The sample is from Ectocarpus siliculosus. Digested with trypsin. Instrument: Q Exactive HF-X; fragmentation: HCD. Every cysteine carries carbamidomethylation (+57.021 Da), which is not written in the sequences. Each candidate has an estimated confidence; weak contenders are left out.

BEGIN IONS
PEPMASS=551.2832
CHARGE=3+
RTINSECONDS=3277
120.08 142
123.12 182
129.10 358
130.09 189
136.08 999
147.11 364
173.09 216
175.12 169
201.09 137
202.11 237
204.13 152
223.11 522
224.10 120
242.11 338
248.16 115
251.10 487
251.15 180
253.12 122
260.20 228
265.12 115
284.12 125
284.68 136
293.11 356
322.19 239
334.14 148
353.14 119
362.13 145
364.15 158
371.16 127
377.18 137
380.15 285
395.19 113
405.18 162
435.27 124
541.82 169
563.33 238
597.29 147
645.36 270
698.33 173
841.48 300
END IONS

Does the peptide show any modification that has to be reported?
No modification to report.

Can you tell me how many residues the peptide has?
Peptide length = 14 residues.

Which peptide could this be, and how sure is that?
1. IHALQLDYTDAYTK (0.99)

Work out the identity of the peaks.
m/z 147.11: y1
m/z 248.16: y2
m/z 597.29: y5
m/z 698.33: y6
m/z 251.15: b2
m/z 322.19: b3
m/z 435.27: b4
m/z 563.33: b5
m/z 129.10: y1-H2O
m/z 130.09: y1-NH3
m/z 362.13: internal-DYT-H2O
m/z 380.15: internal-DYT
m/z 136.08: Y immonium

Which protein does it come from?
PCI domain-containing protein (Esi_0047_0017, D7G271), residues 240 to 253.

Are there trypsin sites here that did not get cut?
No site was missed.

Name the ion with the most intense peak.
The m/z 136.08 peak is Y immonium, meaning the immonium ion of tyrosine.

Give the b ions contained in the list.
b2, b3, b4 and b5.